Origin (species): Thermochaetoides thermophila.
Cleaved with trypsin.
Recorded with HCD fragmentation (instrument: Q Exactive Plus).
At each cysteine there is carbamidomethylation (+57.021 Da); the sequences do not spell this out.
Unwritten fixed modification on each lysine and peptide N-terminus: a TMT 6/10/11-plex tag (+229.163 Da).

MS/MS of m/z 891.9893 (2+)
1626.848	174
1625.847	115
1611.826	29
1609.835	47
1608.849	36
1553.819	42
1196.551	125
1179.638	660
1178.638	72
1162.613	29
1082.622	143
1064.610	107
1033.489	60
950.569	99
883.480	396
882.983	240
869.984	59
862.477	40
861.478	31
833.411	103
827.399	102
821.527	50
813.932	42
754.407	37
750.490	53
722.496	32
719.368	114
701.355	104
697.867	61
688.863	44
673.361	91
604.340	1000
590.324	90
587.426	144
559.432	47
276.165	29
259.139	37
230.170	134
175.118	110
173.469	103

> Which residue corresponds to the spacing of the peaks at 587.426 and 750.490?
Subtraction gives 163.064, which matches the residue mass of tyrosine (Y) (163.063).

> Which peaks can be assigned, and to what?
- 175.118: y1+ +R
- 276.165: y2+ +T
- 604.340: y6+
- 719.368: y7+ +N[Deamidated]
- 833.411: y8+ +N
- 1033.489: y10+ +AE
- 1196.551: y11+ +Y
- 587.426: b1+ +K
- 750.490: b2+ +Y
- 821.527: b3+ +A
- 950.569: b4+ +E
- 1064.610: b5+ +N
- 1179.638: b6+ +N[Deamidated]
- 590.324: b6++
- 697.867: b9++ +GAS
- 754.407: b10++ +I
- 1608.849: b11+ +T
- 259.139: y2-NH3+
- 701.355: y7-H2O+
- 1162.613: b6-NH3+
- 688.863: b9-H2O++
- 559.432: a1+
- 722.496: a2+
- 882.983: p-H2O++
- 883.480: p-NH3++
- 230.170: intact tag

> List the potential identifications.
  KYAENN[Deamidated]GASITR, probability 99%